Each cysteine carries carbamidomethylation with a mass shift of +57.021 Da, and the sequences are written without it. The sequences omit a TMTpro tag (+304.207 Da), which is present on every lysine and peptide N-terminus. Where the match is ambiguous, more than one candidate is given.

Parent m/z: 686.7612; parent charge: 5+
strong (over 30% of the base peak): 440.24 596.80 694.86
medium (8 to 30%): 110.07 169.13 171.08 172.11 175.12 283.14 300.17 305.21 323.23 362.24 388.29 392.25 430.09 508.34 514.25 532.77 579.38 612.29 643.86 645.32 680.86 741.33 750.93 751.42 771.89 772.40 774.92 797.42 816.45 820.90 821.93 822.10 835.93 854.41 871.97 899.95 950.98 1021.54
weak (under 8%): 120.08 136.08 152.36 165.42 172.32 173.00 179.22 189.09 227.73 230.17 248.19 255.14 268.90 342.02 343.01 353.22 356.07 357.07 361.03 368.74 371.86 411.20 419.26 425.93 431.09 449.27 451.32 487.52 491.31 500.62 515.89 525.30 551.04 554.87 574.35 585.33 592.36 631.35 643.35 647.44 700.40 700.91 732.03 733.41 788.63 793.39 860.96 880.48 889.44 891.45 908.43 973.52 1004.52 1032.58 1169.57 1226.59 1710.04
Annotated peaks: y1 175.12, y4 440.24, y6 612.29, y7 741.33, y8 854.41, y9++ 643.86, y10++ 700.40, y11++ 750.93, y12++ 816.45, y13++ 880.48, y16++ 1021.54, b1 392.25, b2 449.27, b5 793.39, b6 908.43, b7++ 532.77, b8++ 596.80, b9++ 645.32, b10++ 694.86, b12++ 771.89, b13++ 835.93, b14++ 899.95, y13-NH3++ 871.97, b14-NH3++ 891.45, PGQ internal 283.14, PGQQ internal 411.20, TLK internal 647.44, imm. H 110.07, tag ion 305.21, y10++ M+1 700.91, y11++ M+1 751.42, b12++ M+1 772.40
Leading candidate: SGQSEDRQPVPGQQMTLKIEGDHGAR - confident
Modifications: only the fixed ones
Molecular formula: C131[13C]14H239N41[15N]4O48S
Theoretical neutral mass: 3428.7716 Da
Precursor error: -0.6 ppm
Backbone bonds with an ion: 19 of 25
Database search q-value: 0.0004
Neutral mass: 3428.770 Da
Order not shown by the fragments: Q3-E5, P11-G12, G21-D22, H23-A25

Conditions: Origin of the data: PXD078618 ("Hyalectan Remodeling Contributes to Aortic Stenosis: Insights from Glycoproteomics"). The sample is from Homo sapiens. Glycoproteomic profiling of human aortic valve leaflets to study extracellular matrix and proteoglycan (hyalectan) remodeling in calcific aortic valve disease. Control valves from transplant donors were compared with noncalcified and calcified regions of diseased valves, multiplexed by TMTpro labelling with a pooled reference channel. Sample details: material: aortic valve leaflet; extract: guanidine HCl extract, glycopeptide enriched (HILIC-Z); multiplexed groups: control valve, noncalcified and calcified regions of diseased valve, pooled reference. Digested with trypsin. MS instrument: Orbitrap Ascend | fragmentation: HCD.